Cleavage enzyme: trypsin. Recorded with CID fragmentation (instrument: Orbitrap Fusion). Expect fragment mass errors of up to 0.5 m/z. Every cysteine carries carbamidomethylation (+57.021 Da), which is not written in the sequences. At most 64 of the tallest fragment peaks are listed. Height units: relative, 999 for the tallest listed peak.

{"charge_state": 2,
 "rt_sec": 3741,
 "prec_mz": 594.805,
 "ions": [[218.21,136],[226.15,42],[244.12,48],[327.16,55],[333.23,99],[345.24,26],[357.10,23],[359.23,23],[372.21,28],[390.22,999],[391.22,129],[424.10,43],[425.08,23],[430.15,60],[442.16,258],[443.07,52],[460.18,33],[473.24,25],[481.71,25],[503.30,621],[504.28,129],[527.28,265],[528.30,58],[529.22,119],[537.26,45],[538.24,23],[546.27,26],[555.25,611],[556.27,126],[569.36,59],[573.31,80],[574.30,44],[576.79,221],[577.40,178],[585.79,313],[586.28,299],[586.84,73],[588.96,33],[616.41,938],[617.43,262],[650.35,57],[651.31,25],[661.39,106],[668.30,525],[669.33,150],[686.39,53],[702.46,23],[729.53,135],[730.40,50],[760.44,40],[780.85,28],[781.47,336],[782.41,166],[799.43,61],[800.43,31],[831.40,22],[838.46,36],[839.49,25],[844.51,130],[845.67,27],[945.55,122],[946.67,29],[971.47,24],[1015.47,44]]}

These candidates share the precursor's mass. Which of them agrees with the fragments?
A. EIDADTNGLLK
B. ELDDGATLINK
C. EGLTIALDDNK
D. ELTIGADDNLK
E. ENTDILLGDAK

Selected: E, ENTDILLGDAK.

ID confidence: near certain
Fragment annotation: 218.21 y2, 226.15 b2-H2O, 244.12 b2, 327.16 b3-H2O, 333.23 y3, 345.24 b3, 372.21 y4-H2O, 390.22 y4, 391.22 y4 M+1, 442.16 b4-H2O, 443.07 b4-H2O M+1, 460.18 b4, 503.30 y5, 504.28 y5 M+1, 555.25 b5-H2O, 573.31 b5, 585.79 p-H2O++, 616.41 y6, 617.43 y6 M+1, 668.30 b6-H2O, 686.39 b6, 729.53 y7, 730.40 y7 M+1, 781.47 b7-H2O, 799.43 b7, 800.43 b7 M+1, 838.46 b8-H2O, 844.51 y8, 845.67 y8 M+1, 945.55 y9, 946.67 y9 M+1, 971.47 b9